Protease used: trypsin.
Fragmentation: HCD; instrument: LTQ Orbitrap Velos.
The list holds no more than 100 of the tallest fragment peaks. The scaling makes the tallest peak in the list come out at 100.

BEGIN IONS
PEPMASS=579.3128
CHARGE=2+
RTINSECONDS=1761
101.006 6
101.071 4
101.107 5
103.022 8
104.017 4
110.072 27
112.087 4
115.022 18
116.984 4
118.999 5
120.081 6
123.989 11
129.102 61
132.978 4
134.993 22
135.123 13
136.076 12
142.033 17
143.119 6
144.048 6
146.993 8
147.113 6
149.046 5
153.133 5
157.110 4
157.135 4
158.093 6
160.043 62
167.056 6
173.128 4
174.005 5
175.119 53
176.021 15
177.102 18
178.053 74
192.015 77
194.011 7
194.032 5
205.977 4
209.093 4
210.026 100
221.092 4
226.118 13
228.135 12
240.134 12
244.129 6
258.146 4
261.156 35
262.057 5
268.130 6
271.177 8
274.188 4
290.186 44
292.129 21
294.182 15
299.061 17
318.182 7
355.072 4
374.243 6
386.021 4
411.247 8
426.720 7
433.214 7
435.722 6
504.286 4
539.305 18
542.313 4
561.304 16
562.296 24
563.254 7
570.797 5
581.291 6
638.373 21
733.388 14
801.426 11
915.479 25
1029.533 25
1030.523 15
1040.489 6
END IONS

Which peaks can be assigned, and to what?
| m/z | ion |
|---|---|
| 175.119 | y1 +R |
| 274.188 | y2 +V |
| 411.247 | y3 +H |
| 539.305 | y4 +Q |
| 638.373 | y5 +V |
| 915.479 | y7 +NY |
| 1029.533 | y8 +N |
| 157.110 | y1-H2O |
| 158.093 | y1-NH3 |
| 226.118 | b2-NH3 |
| 101.107 | a1 |
| 570.797 | prec-NH3++ |
| 101.071 | immonium Q |
| 110.072 | immonium H |
| 112.087 | immonium R-NH3 |
| 136.076 | immonium Y |

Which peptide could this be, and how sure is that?
KNNYVQHVR
Reliability: confident, 99%

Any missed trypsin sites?
It contains 1, located after K1.

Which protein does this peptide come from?
RE1-silencing transcription factor (Rest, Q8VIG1), residues 283 to 291.

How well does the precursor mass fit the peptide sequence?
Calculated m/z 579.3123 implies an error of +0.8 ppm.